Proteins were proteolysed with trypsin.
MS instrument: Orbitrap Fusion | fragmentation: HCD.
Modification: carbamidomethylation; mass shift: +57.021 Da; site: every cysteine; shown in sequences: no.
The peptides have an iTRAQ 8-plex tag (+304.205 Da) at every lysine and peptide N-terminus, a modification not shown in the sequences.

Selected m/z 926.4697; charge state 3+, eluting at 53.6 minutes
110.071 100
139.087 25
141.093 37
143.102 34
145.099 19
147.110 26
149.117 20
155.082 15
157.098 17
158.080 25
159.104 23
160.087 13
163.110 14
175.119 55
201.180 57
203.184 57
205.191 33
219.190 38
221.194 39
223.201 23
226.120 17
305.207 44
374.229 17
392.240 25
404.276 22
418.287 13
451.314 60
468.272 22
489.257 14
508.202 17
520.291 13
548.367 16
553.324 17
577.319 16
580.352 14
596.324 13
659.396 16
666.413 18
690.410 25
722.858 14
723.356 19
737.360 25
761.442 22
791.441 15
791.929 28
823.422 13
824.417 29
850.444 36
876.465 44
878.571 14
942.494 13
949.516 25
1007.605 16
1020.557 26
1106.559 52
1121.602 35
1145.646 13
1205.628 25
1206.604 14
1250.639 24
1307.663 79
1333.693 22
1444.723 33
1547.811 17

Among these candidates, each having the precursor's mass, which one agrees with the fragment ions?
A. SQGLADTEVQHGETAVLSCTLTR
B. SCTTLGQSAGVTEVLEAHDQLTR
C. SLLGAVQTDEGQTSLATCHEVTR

Answer: A

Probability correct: 99%
Peak assignments: 175.119: y_1; 737.360: y_6; 850.444: y_7; 949.516: y_8; 1020.557: y_9; 1121.602: y_10; 1250.639: y_11; 1307.663: y_12; 1444.723: y_13; 722.858: y_13++; 392.240: b_1; 577.319: b_3; 690.410: b_4; 761.442: b_5; 876.465: b_6; 1106.559: b_8; 1205.628: b_9; 1333.693: b_10; 110.071: imm H; 723.356: y_13++ isotope